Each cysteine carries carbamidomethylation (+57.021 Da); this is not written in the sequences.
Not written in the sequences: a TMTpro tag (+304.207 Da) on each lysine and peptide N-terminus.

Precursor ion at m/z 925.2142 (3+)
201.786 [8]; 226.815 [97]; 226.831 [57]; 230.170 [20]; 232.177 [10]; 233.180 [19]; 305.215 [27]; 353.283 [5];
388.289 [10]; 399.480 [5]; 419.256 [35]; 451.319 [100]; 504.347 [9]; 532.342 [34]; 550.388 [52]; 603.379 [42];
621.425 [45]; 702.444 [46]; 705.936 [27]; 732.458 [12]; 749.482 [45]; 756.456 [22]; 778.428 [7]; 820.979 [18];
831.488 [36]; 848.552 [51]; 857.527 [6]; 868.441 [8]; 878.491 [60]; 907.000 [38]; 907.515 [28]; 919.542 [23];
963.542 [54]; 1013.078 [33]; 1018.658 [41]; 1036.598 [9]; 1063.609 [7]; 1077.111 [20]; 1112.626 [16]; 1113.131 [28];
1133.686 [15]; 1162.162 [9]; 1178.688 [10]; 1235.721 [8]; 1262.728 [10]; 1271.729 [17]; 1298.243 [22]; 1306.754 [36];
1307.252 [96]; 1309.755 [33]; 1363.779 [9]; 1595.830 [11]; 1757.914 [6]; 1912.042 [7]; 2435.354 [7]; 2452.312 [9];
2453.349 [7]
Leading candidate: NLAVEFKTEDGIVQAVK [0.99]
Modifications: only the fixed ones
Calculated monoisotopic mass: 2772.6207 Da
Error: +0.0 ppm
Explained intensity: 64%
Bonds covered: 15 of 16
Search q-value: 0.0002
Source protein: ABC-type dipeptide transport system, ATPase component (dppD, Q6MNM5)
Organism: Bdellovibrio bacteriovorus
Precursor neutral mass: 2772.621 Da
Fragment matches: y_1 (451.32); b_10++ (878.49); b_12++ (963.54); y_2 (550.39); y_5 (848.55); b_4 (702.44); y_3 (621.43); y_4 (749.48); b_3 (603.38); y_7 (1018.66); b_11++ (907.00); b_5 (831.49); b_1 (419.26); b_2 (532.34); b_13++ (1013.08); y_15-NH3++ (1113.13); intact tag (305.22); b_7++ (705.94); parent-NH3+++ (919.54); b_8++ (756.46); b_14++ (1077.11); b_9++ (820.98); b_15++ (1112.63); y_8 (1133.69); y_4-NH3 (732.46); y_9 (1262.73); b_16++ (1162.16); y_13++ (1036.60); y_10 (1363.78); a_2 (504.35); int. KTED (778.43)

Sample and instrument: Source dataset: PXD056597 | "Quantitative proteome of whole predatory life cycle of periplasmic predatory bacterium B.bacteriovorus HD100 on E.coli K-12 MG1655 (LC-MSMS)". Source organism: Bdellovibrio bacteriovorus HD100. Peptides were produced with trypsin as the protease. Recorded on Orbitrap Fusion Lumos.